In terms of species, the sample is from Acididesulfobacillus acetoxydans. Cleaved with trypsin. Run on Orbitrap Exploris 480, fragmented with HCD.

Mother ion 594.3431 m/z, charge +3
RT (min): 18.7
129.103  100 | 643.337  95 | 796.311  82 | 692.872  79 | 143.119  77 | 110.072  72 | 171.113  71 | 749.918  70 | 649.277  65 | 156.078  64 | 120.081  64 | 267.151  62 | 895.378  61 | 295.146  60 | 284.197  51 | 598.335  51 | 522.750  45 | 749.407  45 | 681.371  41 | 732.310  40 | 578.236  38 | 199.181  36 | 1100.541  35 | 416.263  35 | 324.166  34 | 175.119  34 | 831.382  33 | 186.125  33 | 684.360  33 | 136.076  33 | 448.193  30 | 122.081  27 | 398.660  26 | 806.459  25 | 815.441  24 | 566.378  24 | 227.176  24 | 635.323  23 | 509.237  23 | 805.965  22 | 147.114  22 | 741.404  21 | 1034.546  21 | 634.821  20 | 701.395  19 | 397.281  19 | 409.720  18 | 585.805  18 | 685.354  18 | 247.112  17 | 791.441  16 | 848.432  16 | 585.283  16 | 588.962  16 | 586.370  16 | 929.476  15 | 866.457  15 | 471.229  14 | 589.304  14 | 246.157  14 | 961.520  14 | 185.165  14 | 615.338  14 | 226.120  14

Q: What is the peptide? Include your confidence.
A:
1. AVILVGKGNNGGDGLAVAR, probability 99%

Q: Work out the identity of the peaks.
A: a2 = 143.119, b2 = 171.113, y1 = 175.119, y2 = 246.157, b3 = 284.197, b4 = 397.281, y4 = 416.263, y6 = 586.370, b13^2 = 598.335, y14-17^2 = 634.821, y14-17^2 M+1 = 635.323, y14^2 = 643.337, y15^2 = 692.872, y7 = 701.395, y16^2 = 749.407, y17^2 = 805.965, y9 = 815.441, y10 = 929.476, y12 = 1100.541

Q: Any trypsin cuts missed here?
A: 1 missed, following K7.

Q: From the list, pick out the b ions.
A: b2, b3, b4 and b13.

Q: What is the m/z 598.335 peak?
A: The signal at m/z 598.335 corresponds to b13^2, namely the first 13 residues (AVILVGKGNNGGD), charge 2+.

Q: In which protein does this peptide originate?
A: Bifunctional NAD(P)H-hydrate repair enzyme (nnrE, A0A8S0Y2D9), residues 56 to 74.